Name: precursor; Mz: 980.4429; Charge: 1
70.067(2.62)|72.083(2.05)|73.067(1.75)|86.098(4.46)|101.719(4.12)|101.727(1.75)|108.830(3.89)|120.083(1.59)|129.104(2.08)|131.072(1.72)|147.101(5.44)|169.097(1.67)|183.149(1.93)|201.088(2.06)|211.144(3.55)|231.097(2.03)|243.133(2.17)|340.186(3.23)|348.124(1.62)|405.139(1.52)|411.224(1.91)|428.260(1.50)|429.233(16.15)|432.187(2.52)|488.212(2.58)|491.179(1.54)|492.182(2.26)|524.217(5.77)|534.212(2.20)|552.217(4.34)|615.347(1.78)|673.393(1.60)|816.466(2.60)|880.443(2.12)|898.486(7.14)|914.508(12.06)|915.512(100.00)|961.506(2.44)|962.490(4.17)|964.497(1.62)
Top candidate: AEM[+15.9949]GFPLEA, probability 0.99
Chemical formula: C43H65N9O15S; Calculated monoisotopic mass: 979.4321 Da; Mass error: +3.6 ppm; Bonds covered: 4 of 8; Protein match: Ubiquitin carboxyl-terminal hydrolase 13 (USP13, Q92995); Position in protein: 662-670; Protein's organism: Homo sapiens; Measured neutral mass: 979.436 Da
Marked peaks: 429.23: y4, 524.22: a5, 86.10: immonium L/I, 552.22: b5, 70.07: immonium P, 534.21: b5-H2O, 201.09: b2, 411.22: y4-H2O, 348.12: b3, 120.08: immonium F, 405.14: b4

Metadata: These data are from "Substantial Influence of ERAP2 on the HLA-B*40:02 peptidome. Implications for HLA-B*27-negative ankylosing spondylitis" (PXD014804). Sample from Homo sapiens. Sample details: strain: HMy2.C1R transfected with HLA-B*40:02; material: B lymphoblastoid cells; extract: HLA class I-bound peptides (W6/32 immunoaffinity, acid elution). The peptides were not produced by a protease digestion step. For these measurements the instrument was Q Exactive and fragmentation was done by HCD.